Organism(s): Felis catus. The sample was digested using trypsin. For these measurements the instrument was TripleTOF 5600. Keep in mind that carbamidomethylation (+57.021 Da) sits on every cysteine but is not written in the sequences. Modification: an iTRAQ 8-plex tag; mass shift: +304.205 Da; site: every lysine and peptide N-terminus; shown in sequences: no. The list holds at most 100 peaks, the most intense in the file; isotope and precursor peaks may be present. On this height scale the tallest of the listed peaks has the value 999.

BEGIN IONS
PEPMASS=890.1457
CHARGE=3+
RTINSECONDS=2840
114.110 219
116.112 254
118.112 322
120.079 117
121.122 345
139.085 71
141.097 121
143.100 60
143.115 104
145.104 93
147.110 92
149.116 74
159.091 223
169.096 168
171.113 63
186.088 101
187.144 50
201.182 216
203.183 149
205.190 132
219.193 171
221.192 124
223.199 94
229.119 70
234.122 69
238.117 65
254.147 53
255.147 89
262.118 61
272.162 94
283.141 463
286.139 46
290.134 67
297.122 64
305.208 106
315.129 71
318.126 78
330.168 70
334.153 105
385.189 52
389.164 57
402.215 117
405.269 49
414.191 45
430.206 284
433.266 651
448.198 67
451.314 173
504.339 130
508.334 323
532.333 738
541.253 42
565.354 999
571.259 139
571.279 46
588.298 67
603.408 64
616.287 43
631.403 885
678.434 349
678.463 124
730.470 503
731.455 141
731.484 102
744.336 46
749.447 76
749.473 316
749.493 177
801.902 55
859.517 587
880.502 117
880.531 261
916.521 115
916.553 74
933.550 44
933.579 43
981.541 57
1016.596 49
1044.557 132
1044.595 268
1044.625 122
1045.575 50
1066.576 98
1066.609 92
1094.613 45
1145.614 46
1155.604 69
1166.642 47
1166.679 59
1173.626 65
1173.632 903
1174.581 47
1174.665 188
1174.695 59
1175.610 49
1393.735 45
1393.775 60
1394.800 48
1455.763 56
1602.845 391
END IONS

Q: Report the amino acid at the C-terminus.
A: Lysine, i.e. K.

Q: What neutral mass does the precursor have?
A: Result 2667.415 Da; calc: (m/z − 1.00728) × 3.

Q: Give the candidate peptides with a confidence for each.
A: QVVVEGQEPANFWMALGGK (confidence 0.99)

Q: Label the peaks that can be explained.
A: 451.314: y1; 508.334: y2; 565.354: y3; 678.434: y4; 749.473: y5; 880.531: y6; 1066.609: y7; 433.266: b1; 532.333: b2; 631.403: b3; 730.470: b4; 859.517: b5; 916.553: b6; 1044.595: b7; 1173.632: b8; 1455.763: b11; 1602.845: b12; 1155.604: b8-18; 405.269: a1; 504.339: a2; 603.408: a3; 1016.596: a7; 143.115: internal LG-28; 169.096: internal PA; 171.113: internal LG; 186.088: internal GQ; 229.119: internal VE; 234.122: internal NF-28; 262.118: internal NF; 286.139: internal VEG; 315.129: internal EGQ; 318.126: internal WM; 334.153: internal FW; 389.164: internal WMA; 414.191: internal VEGQ; 430.206: internal PANF; 616.287: internal PANFW; 159.091: immonium W; 305.208: intact tag; 114.110: tag reporter; 116.112: tag reporter; 118.112: tag reporter; 121.122: tag reporter

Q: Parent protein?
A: Villin-1 (VIL1, A0ABI7YPH3), residues 583 to 601.

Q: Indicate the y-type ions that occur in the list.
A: y1, y2, y3, y4, y5, y6 and y7.